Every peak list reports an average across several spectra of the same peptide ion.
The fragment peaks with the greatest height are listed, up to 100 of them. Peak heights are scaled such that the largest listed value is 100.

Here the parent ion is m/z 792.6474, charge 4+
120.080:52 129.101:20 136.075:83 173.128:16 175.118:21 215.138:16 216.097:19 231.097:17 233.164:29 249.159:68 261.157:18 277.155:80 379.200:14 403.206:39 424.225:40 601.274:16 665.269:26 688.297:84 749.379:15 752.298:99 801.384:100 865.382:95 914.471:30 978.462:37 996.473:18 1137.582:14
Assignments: F immonium = 120.080 | Y immonium = 136.075 | y1 = 175.118 | internal-LT = 215.138 | internal-SQ = 216.097 | internal-TE = 231.097 | internal-LF-CO = 233.164 | a2 = 249.159 | internal-LF = 261.157 | b2 = 277.155 | y3 = 403.206 | b3 = 424.225 | y5-CH4SO = 601.274 | y5 = 665.269 | y6-CH4SO = 688.297 | b6-H2O = 749.379 | y6 = 752.298 | y7-CH4SO = 801.384 | y7 = 865.382 | y8-CH4SO = 914.471 | y8 = 978.462
Proposed sequence: YLFLTELSQVQTHISDTNVILSM[+15.9949]DNNR - 0.90
Molecular formula: C137H219N37O47S
Monoisotopic mass: 3166.5605 Da
Explained intensity: 92%
Backbone bonds with an ion: 8 of 26
From protein: Keratin, type II cytoskeletal 1b (KRT77, Q7Z794)
Residues: 301-327
Stretches of unproven order: Y1-L2, L4-V19, M23-D24

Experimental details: The sample was prepared from Homo sapiens. The technique used to fragment the peptides was HCD.